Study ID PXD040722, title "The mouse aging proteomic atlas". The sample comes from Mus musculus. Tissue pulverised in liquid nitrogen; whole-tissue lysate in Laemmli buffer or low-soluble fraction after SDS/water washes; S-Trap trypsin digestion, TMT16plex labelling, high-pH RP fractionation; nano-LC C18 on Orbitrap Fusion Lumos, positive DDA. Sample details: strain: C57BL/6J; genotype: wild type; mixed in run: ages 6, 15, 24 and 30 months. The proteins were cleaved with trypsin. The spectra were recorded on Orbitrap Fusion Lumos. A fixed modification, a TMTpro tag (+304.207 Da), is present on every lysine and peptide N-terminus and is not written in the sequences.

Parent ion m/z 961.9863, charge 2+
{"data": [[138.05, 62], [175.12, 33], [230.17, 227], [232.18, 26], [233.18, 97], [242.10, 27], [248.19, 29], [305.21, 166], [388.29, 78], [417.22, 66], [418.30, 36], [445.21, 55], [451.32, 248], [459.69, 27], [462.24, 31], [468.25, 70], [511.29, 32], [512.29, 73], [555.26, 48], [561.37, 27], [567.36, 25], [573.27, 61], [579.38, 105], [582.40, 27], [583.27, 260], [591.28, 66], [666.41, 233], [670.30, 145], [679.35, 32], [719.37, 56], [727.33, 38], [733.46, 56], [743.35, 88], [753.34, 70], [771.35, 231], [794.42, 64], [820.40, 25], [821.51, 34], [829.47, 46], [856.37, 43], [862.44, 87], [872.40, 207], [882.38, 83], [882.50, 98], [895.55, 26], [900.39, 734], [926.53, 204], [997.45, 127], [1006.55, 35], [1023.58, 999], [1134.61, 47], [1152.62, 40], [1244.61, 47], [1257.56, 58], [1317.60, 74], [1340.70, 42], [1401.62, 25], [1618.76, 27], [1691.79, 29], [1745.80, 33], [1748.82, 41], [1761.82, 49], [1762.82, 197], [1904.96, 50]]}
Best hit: M(+31.99)DSTEPPYSQK
Est. probability: 90%
Modified residues: dioxidation on M1; Molecular formula: C70[13C]14H133N15[15N]4O29S; Calculated monoisotopic mass: 1921.9588 Da; Matched intensity: 68%; Backbone bonds with an ion: 10 of 10; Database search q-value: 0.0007; Taxon: Mus musculus; Observed mass: 1921.958 Da; Stretches of unproven order: none
Annotation: 305.21 cleaved tag, 445.21 internal PPYS, 451.32 y(1), 468.25 b(1), 512.29 y(6)^2, 561.37 y(2)-H2O, 573.27 internal PPYSQ, 579.38 y(2), 583.27 b(2), 666.41 y(3), 670.30 b(3), 743.35 a(4), 753.34 b(4)-H2O, 771.35 b(4), 829.47 y(4), 872.40 a(5), 882.38 b(5)-H2O, 900.39 b(5), 926.53 y(5), 997.45 b(6), 1006.55 y(6)-NH3, 1023.58 y(6), 1134.61 y(7)-H2O, 1152.62 y(7), 1257.56 b(8), 1340.70 y(9)